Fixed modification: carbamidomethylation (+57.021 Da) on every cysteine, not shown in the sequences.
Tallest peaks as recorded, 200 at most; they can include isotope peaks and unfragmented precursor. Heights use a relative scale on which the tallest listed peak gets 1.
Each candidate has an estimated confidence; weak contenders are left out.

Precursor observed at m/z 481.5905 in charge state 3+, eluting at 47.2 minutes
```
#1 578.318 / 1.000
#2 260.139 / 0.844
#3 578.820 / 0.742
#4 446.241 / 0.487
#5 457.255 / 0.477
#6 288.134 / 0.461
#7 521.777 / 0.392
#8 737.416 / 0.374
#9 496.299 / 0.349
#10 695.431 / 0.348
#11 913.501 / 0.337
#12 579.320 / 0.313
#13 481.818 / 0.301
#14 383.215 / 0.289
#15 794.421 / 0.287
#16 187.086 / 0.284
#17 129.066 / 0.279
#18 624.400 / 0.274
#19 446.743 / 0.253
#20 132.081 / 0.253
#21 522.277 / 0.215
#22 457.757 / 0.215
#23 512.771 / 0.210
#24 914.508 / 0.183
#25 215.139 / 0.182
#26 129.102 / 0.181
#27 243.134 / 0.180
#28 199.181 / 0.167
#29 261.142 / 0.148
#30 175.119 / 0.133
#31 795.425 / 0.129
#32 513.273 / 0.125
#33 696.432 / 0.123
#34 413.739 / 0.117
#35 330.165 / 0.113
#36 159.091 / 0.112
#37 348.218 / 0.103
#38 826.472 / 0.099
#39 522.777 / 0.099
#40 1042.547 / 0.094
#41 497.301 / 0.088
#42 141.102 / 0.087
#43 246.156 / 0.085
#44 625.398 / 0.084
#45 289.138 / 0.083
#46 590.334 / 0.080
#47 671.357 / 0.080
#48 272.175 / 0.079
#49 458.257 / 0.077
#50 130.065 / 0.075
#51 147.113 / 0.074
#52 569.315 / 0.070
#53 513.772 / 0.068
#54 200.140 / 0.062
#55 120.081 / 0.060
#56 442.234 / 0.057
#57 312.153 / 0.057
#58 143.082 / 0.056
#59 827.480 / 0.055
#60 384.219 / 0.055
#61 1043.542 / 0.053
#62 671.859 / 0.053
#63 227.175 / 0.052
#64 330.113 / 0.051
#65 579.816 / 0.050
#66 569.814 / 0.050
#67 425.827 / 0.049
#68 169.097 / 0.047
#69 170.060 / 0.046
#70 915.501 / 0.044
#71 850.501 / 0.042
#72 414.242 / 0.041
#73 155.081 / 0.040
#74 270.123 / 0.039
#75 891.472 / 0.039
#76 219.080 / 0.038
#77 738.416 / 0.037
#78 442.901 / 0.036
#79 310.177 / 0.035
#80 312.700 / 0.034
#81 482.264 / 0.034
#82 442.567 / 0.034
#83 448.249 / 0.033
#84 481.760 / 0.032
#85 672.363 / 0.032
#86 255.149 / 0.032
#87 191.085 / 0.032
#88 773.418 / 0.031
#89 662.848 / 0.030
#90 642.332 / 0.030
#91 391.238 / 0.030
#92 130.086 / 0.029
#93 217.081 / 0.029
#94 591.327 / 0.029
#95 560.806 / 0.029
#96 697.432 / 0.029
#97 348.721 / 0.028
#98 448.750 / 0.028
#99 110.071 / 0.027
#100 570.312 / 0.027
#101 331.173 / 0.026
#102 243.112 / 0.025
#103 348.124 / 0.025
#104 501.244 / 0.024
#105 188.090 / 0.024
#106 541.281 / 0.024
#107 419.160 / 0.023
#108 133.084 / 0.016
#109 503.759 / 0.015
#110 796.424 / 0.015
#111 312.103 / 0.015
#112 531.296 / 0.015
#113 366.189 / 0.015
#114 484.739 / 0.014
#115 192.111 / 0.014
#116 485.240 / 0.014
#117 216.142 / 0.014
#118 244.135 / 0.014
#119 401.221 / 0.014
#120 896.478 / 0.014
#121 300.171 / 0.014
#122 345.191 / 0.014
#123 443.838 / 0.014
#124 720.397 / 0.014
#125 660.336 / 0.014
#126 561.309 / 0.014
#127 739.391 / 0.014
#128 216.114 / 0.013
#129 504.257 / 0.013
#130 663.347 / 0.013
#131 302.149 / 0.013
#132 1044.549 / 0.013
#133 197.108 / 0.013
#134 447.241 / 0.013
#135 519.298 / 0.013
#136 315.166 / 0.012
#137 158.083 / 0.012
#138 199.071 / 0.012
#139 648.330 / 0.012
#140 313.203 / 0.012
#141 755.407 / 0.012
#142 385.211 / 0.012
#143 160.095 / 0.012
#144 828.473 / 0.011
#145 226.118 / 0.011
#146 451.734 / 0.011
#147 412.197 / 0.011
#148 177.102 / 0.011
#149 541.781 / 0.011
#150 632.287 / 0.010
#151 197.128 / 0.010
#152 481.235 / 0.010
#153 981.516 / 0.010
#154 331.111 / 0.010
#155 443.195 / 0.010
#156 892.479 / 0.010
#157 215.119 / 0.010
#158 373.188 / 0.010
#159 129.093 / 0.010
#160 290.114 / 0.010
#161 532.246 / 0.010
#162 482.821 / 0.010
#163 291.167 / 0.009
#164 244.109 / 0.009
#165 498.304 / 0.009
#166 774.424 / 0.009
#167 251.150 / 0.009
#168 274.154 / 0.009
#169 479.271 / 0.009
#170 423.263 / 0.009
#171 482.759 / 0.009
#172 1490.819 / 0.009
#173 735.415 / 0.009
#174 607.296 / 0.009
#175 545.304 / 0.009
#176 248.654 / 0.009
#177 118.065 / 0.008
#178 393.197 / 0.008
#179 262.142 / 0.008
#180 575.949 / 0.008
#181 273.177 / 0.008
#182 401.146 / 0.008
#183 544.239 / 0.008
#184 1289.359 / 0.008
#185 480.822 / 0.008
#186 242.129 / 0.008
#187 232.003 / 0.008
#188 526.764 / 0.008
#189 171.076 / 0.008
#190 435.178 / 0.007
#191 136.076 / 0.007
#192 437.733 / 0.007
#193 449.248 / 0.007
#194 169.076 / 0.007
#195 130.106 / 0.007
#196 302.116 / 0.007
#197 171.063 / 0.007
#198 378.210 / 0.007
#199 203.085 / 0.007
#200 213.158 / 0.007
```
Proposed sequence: TWLESMAKIHAR
Est. probability: 0.99
Other possibilities: none
Mods: none; Chemical formula: C64H103N19O17S; Calculated monoisotopic mass: 1441.7500 Da; Error: -0.2 ppm; Bonds covered: 11 of 11; Protein: Dedicator of cytokinesis protein 10 (DOCK10, Q96BY6); Position in protein: 1701-1712; Organism: Homo sapiens; Measured neutral mass: 1441.750 Da; Order not shown by the fragments: none
Interpreted peaks: [(175.119, "y1"), (246.156, "y2"), (383.215, "y3"), (192.111, "y3²⁺"), (496.299, "y4"), (248.654, "y4²⁺"), (624.400, "y5"), (312.700, "y5²⁺"), (695.431, "y6"), (348.218, "y6²⁺"), (826.472, "y7"), (413.739, "y7²⁺"), (913.501, "y8"), (457.255, "y8²⁺"), (1042.547, "y9"), (521.777, "y9²⁺"), (578.318, "y10²⁺"), (671.357, "y11²⁺"), (288.134, "b2"), (401.221, "b3"), (366.189, "y3-NH3"), (479.271, "y4-NH3"), (896.478, "y8-NH3"), (448.249, "y8-H2O²⁺"), (512.771, "y9-H2O²⁺"), (569.315, "y10-H2O²⁺"), (662.848, "y11-NH3²⁺"), (270.123, "b2-H2O"), (260.139, "a2"), (191.085, "int(SM-CO)"), (199.071, "int(ES-H2O)"), (200.140, "int(AK)"), (203.085, "int(MA)"), (215.139, "int(LE-CO)"), (217.081, "int(ES)"), (219.080, "int(SM)"), (243.134, "int(LE)"), (251.150, "int(IH)"), (272.175, "int(WL-CO)"), (290.114, "int(SMA)"), (300.171, "int(WL)"), (312.153, "int(LES-H2O)"), (330.113, "int(ESM-H2O)"), (330.165, "int(LES)"), (348.124, "int(ESM)"), (419.160, "int(ESMA)"), (110.071, "imm(H)"), (159.091, "imm(W)"), (160.095, "imm(W)+i"), (216.142, "int(LE-CO)+i"), (244.135, "int(LE)+i"), (261.142, "a2+i"), (262.142, "a2+2i"), (273.177, "int(WL-CO)+i"), (289.138, "b2+i"), (313.203, "y5²⁺+i"), (348.721, "y6²⁺+i"), (384.219, "y3+i"), (414.242, "y7²⁺+i"), (448.750, "y8-H2O²⁺+i"), (449.248, "y8-H2O²⁺+2i"), (457.757, "y8²⁺+i"), (458.257, "y8²⁺+2i"), (497.301, "y4+i"), (498.304, "y4+2i"), (513.273, "y9-H2O²⁺+i"), (513.772, "y9-H2O²⁺+2i"), (522.277, "y9²⁺+i"), (522.777, "y9²⁺+2i"), (569.814, "y10-H2O²⁺+i"), (570.312, "y10-H2O²⁺+2i"), (578.820, "y10²⁺+i"), (579.320, "y10²⁺+2i"), (625.398, "y5+i"), (663.347, "y11-NH3²⁺+i"), (671.859, "y11²⁺+i"), (672.363, "y11²⁺+2i"), (696.432, "y6+i"), (697.432, "y6+2i"), (827.480, "y7+i"), (914.508, "y8+i"), (1043.542, "y9+i"), (1044.549, "y9+2i")]

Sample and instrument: Derived from Homo sapiens. Protein cleavage by trypsin. The spectra were recorded with HCD fragmentation.